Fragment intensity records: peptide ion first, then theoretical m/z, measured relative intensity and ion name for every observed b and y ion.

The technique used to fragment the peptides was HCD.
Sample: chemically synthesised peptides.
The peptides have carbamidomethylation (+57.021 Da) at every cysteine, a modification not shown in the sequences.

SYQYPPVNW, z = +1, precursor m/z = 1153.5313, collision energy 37
612.314, 100 y5 | 319.140, 38 y2 | 515.261, 26 y4 | 251.103, 16 b2 | 379.161, 15 b3 |
205.097, 8 y1 | 418.208, 4 y3 | 542.225, 2 b4

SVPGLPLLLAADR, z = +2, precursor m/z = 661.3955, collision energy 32
868.525, 100 y8 | 568.345, 38 y11^2 | 434.766, 26 y8^2 | 1135.683, 17 y11 | 545.304, 14 y5 |
658.388, 13 y6 | 432.220, 11 y4 | 1038.631, 8 y10 | 771.472, 7 y7 | 175.119, 6 y1 |
491.308, 5 y9^2 | 187.108, 5 b2 | 361.183, 3 y3 | 981.609, 3 y9 | 454.266, 2 b5 |
341.182, 1 b4 | 290.146, 1 y2 | 617.880, 1 y12^2 | 386.240, 1 y7^2 | 777.487, 1 b8

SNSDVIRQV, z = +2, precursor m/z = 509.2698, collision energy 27
816.457, 100 y7 | 515.330, 84 y4 | 202.082, 66 b2 | 402.246, 50 y3 | 614.398, 47 y5 |
729.425, 43 y6 | 404.141, 15 b4 | 289.114, 13 b3 | 772.395, 12 b7 | 503.210, 11 b5 |
246.145, 4 y2 | 900.453, 4 b8 | 118.086, 4 y1 | 450.730, 4 b8^2 | 616.294, 3 b6 |
386.701, 3 b7^2 | 465.754, 2 y8^2 | 408.732, 2 y7^2 | 307.703, 2 y5^2 | 930.500, 1 y8